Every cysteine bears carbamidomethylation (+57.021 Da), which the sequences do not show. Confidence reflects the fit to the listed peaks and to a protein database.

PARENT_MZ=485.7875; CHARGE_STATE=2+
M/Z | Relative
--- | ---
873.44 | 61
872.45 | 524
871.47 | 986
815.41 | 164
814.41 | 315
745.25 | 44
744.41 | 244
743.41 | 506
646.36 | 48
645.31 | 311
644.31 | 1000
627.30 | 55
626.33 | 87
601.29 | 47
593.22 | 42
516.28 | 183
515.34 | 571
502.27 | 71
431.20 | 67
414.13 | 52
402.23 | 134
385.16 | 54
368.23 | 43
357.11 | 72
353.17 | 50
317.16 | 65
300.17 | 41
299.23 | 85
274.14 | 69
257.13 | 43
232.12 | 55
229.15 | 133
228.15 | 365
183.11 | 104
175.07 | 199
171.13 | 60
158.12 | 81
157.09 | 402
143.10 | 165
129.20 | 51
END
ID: VGAVELQVR
Match confidence: 99%
Chemical formula: C42H75N13O13
Theoretical neutral mass: 969.5607 Da
Matched intensity: 82%
Bonds covered: 8 of 8
From protein: Chromosome segregation ATPase-like protein (Tery_1351, Q116B0)
Position in protein: 187-195
Protein's organism: Trichodesmium erythraeum
Stretches of unproven order: none
Fragment matches: 644.31 y5, 871.47 y8, 515.34 y4, 872.45 y8+i, 743.41 y6, 157.09 b2, 228.15 b3, 814.41 y7, 645.31 y5+i, 744.41 y6+i, 175.07 y1, 516.28 y4+i, 815.41 y7+i, 402.23 y3, 626.33 y5-H2O, 299.23 a4, 274.14 y2, 385.16 y3-NH3, 129.20 a2, 257.13 y2-NH3

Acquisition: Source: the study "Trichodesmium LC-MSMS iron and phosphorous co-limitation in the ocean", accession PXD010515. The analysed material came from Trichodesmium erythraeum IMS101. Conditions of this sample: strain: IMS101. Digested with trypsin. The measurements were made on Orbitrap Fusion. Low-resolution MS/MS; allow 0.5 m/z on fragment masses.